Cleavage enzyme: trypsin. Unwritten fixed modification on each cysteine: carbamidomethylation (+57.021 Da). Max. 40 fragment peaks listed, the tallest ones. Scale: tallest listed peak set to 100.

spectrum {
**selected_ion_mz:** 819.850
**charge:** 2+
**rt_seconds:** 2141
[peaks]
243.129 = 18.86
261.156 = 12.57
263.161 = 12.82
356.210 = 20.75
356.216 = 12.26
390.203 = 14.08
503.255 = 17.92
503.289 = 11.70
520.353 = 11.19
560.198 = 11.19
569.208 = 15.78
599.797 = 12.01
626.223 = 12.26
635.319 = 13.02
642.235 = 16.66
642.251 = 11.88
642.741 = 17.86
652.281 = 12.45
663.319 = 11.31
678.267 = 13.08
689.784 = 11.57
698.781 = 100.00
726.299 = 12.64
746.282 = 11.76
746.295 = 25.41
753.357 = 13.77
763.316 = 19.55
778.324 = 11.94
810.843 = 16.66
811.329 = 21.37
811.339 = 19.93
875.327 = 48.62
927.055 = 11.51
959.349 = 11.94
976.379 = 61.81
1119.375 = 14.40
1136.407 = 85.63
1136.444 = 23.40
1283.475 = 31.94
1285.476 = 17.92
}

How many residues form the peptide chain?
Number of residues: 12.

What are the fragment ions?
{"261.16": "y2", "503.26": "y4", "746.28": "y5", "875.33": "y6", "976.38": "y7", "1136.41": "y8", "1283.48": "y9", "642.24": "y9²⁺", "698.78": "y10²⁺", "763.32": "y11²⁺", "356.22": "b3", "503.29": "b4", "663.32": "b5", "1136.44": "b8", "959.35": "y7-NH3", "1119.38": "y8-NH3", "560.20": "y8-NH3²⁺", "689.78": "y10-H2O²⁺", "635.32": "a5", "810.84": "precursor-H2O²⁺", "811.33": "precursor-NH3²⁺", "390.20": "internal ELF", "642.74": "y9²⁺ iso1", "811.34": "precursor-H2O²⁺ iso1"}

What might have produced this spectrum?
IELFCTEY(+79.97)QNNK
Confidence in the match: 0.99
Not ruled out: none

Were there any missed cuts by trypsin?
The peptide contains none.

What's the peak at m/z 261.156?
m/z 261.156 represents y2, namely the last 2 residues (NK), charge 1+.

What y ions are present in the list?
y2, y4, y5, y6, y7, y8, y9, y10 and y11.

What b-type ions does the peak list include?
b3, b4, b5 and b8.